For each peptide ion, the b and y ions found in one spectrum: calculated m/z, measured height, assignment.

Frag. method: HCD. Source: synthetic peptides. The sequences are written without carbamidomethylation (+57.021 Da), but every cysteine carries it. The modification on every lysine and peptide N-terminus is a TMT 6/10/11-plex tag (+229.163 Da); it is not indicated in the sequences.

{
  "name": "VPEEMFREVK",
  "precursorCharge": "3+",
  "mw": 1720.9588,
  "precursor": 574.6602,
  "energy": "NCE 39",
  "mz_values": [329.239, 376.276, 380.748, 454.282, 475.344, 519.802, 555.334, 559.797, 584.323, 604.387, 624.318, 648.845, 673.852, 684.377, 697.371, 815.417, 962.485, 1393.735],
  "intensity_values": [0.573, 0.292, 0.011, 0.022, 0.180, 0.214, 0.135, 0.067, 0.214, 0.225, 0.034, 0.034, 0.022, 0.259, 1.000, 0.124, 0.022, 0.022],
  "annotation": ["b1", "y1", "y4²⁺", "y5²⁺", "y2", "y6²⁺", "b3", "b7²⁺", "y7²⁺", "y3", "b8²⁺", "y8²⁺", "b9²⁺", "b4", "y9²⁺", "b5", "b6", "y9"]
}

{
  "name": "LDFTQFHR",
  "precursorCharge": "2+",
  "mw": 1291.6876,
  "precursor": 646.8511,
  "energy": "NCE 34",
  "mz_values": [175.119, 312.178, 343.254, 458.281, 559.795, 605.350, 688.353, 706.397, 834.456, 835.421, 950.448, 981.524, 1118.583],
  "intensity_values": [1.000, 0.110, 0.280, 0.740, 0.090, 0.130, 0.080, 0.100, 0.520, 0.710, 0.300, 0.400, 0.280],
  "annotation": ["y1", "y2", "b1", "b2", "b7²⁺", "b3", "y5", "b4", "b5", "y6", "y7", "b6", "b7"]
}

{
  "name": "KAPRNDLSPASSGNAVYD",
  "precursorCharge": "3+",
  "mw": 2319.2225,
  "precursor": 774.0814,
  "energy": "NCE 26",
  "mz_values": [297.108, 396.177, 570.848, 627.390, 670.906, 754.951, 798.467, 841.983, 870.494, 927.515, 963.034, 1012.568],
  "intensity_values": [0.765, 0.059, 0.147, 0.059, 0.206, 0.176, 0.118, 0.088, 0.118, 0.265, 1.000, 1.000],
  "annotation": ["y2", "y3", "b6²⁺", "b7²⁺", "b8²⁺", "b10²⁺", "b11²⁺", "b12²⁺", "b13²⁺", "b14²⁺", "b15²⁺", "b16²⁺"]
}

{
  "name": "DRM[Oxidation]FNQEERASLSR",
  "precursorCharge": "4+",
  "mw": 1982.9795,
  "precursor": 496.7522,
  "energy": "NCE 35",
  "mz_values": [175.119, 251.153, 262.151, 345.206, 375.235, 409.728, 455.226, 462.267, 474.249, 484.568, 519.255, 533.304, 537.258, 538.278, 547.271, 574.953, 583.777, 595.300, 603.963, 648.298, 668.834],
  "intensity_values": [0.150, 0.120, 0.070, 0.240, 0.080, 1.000, 0.030, 0.170, 0.120, 0.030, 0.060, 0.220, 0.040, 0.310, 0.030, 0.020, 0.150, 0.210, 0.040, 0.030, 0.130],
  "annotation": ["y1", "b2²⁺", "y2", "y6²⁺", "y3", "y7²⁺", "b5²⁺", "y4", "y8²⁺", "b9³⁺", "b6²⁺", "y5", "b11³⁺", "y9²⁺", "y13³⁺", "b12³⁺", "b7²⁺", "y10²⁺", "b13³⁺", "b8²⁺", "y11²⁺"]
}